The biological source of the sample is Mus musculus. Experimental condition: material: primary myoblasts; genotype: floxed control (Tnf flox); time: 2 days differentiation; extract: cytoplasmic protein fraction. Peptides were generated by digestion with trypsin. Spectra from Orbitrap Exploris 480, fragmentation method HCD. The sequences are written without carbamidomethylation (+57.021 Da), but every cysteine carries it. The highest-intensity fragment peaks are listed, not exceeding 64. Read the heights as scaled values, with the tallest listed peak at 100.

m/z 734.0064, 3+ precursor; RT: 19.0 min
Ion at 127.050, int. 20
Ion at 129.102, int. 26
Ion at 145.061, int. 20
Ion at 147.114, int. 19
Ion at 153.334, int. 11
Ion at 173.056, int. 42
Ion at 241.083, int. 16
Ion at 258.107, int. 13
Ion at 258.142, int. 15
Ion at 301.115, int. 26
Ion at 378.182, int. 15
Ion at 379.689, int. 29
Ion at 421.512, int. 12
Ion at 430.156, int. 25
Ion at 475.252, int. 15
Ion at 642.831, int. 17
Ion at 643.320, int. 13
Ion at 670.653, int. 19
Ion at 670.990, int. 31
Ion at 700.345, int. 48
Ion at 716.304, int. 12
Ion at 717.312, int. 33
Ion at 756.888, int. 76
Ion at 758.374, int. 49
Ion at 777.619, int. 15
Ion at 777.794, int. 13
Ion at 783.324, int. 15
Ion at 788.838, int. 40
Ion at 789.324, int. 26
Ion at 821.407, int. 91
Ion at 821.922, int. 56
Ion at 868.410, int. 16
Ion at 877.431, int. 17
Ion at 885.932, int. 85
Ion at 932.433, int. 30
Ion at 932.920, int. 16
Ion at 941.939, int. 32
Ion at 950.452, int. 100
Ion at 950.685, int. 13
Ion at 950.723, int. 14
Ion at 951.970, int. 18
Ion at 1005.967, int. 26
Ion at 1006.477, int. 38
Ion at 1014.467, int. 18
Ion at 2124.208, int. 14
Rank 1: GDQEEELDRPVSSPGEAEQK - almost certain
Mods: none
Chemical formula: C89H142N26O39
Calculated monoisotopic mass: 2198.9927 Da
Bond coverage: 11 of 19
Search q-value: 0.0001
Neutral mass: 2198.997 Da
Order not fixed by the main ion series: G1-D2, R9-V11, P14-E16, A17-Q19
Identified fragments:
* 950.452 = y17++
* 821.407 = y15++
* 885.932 = y16++
* 756.888 = y14++
* 758.374 = y7
* 700.345 = y13++
* 173.056 = b2
* 1006.477 = y18-NH3++ isotope
* 941.939 = y17-NH3++
* 932.433 = y9
* 379.689 = y7++
* 1005.967 = y18-NH3++
* 301.115 = b3
* 129.102 = y1-H2O
* 430.156 = b4
* 145.061 = a2
* 147.114 = y1
* 642.831 = y12++
* 475.252 = y4
* 783.324 = b7-H2O
* 258.142 = y2-NH3
* 258.107 = int(QE)